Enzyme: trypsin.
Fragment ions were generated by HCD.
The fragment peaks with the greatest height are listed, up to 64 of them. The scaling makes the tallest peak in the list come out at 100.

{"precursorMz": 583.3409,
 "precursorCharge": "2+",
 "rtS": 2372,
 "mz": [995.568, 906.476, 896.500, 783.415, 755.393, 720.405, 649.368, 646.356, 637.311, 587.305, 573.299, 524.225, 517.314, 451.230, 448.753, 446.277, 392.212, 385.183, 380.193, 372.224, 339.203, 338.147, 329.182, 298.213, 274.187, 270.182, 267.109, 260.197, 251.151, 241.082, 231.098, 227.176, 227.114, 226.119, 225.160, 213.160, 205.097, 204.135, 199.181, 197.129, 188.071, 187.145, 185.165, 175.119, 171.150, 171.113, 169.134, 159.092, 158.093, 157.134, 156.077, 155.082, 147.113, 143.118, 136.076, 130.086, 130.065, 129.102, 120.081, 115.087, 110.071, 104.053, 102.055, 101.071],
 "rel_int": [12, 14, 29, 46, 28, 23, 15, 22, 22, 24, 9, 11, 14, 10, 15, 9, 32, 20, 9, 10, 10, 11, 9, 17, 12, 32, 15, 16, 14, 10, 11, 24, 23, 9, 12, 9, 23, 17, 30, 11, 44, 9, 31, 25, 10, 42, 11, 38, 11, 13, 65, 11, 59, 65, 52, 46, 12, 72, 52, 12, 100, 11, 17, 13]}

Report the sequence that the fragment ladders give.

Since the precursor at m/z 583.3409 has charge 2+, its neutral mass is 1164.667 Da.

y-ion ladder, read starting at the C-terminus, from H2O plus a proton (19.018):
y1 147.113: +128.095 = K
y2 260.197: +113.084 = L/I
y3 446.277: +186.080 = W
y4 517.314: +71.037 = A
y5 646.356: +129.042 = E
y6 783.415: +137.059 = H
y7 896.500: +113.085 = L/I
y8 995.568: +99.068 = V
Taking the last y ion from MH+ leaves 170.11 = perhaps A + V, or G + L/I (order unknown)

Take a proton (1.007) as the start and read the b series from the N-terminus:
b2 171.113: +170.106 = perhaps A + V, or G + L/I (order unknown)
b3 270.182: +99.069 = V
b? 649.368: +379.186 = residues left unassigned
b? 720.405: +71.037 = A
b? 906.476: +186.071 = W
The whole peptide (MH+ - H2O) lies 241.19 above the last b ion, matching perhaps K + L/I (order unknown)

From these steps alone: <gap 170.106>VLHEAWLK. Mass does not tell L from I, so L stands for either.

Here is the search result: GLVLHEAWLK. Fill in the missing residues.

- GL: calculated 170.106, observed 170.106
Whole peptide: calculated 1164.666 Da, measured 1164.667.

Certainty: near certain
Peaks accounted for: 102.055 (immonium E), 110.071 (immonium H), 129.102 (y1-H2O), 130.086 (y1-NH3), 143.118 (a2), 147.113 (y1), 159.092 (immonium W), 171.113 (b2), 185.165 (int(LV-CO)), 213.160 (int(LV)), 251.151 (int(LH)), 260.197 (y2), 267.109 (int(HE)), 270.182 (b3), 338.147 (int(HEA)), 380.193 (int(LHE)), 392.212 (y6²⁺), 446.277 (y3), 448.753 (y7²⁺), 451.230 (int(LHEA)), 517.314 (y4), 524.225 (int(HEAW)), 646.356 (y5), 649.368 (b6), 720.405 (b7), 783.415 (y6), 896.500 (y7), 906.476 (b8), 995.568 (y8)